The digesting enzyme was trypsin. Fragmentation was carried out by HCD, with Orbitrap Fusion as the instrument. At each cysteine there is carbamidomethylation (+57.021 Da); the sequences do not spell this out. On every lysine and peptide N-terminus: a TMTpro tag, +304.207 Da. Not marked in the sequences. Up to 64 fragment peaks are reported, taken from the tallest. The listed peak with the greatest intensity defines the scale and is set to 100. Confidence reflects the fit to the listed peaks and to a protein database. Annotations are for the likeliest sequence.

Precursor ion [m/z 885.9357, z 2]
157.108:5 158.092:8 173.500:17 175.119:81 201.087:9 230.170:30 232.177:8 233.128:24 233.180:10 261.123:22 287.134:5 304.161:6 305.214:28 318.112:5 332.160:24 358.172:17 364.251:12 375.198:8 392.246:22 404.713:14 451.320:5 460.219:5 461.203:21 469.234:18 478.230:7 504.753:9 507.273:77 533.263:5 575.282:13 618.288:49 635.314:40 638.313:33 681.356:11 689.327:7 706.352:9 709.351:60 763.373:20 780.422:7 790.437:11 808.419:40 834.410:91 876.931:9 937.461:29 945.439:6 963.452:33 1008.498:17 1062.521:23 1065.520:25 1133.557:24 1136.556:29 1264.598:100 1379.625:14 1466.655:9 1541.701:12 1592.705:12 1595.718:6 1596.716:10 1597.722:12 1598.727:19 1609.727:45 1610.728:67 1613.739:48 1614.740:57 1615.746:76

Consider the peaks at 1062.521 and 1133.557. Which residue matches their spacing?
The step is 71.036; alanine (A) has residue mass 71.037 and matches it.

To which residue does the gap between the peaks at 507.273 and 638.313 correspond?
Measured gap 131.040 versus residue mass 131.040: a match to methionine (M).

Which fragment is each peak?
175.12 -> y1 | 304.16 -> y2 | 375.20 -> y3 | 635.31 -> y5 | 706.35 -> y6 | 763.37 -> y7 | 834.41 -> y8 | 963.45 -> y9 | 1062.52 -> y10 | 1133.56 -> y11 | 1264.60 -> y12 | 1379.63 -> y13 | 392.25 -> b1 | 507.27 -> b2 | 638.31 -> b3 | 709.35 -> b4 | 808.42 -> b5 | 937.46 -> b6 | 1008.50 -> b7 | 1065.52 -> b8 | 1136.56 -> b9 | 157.11 -> y1-H2O | 158.09 -> y1-NH3 | 287.13 -> y2-NH3 | 358.17 -> y3-NH3 | 618.29 -> y5-NH3 | 689.33 -> y6-NH3 | 945.44 -> y9-H2O | 364.25 -> a1 | 681.36 -> a4 | 780.42 -> a5 | 876.93 -> prec-H2O++ | 201.09 -> EA internal | 233.13 -> PY-CO internal | 261.12 -> PY internal | 318.11 -> DMA internal | 332.16 -> APY internal | 461.20 -> PYAE internal | 305.21 -> cleaved tag

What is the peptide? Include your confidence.
- SDMAVEAGAPYAER [0.99]

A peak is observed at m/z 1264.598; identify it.
m/z 1264.598 corresponds to y12, i.e. the last 12 residues (MAVEAGAPYAER), charge 1+.

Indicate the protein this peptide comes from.
Immunoglobulin superfamily member 8 (Igsf8, A0A8I6ANQ3), residues 272 to 285.

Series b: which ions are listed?
b1, b2, b3, b4, b5, b6, b7, b8 and b9.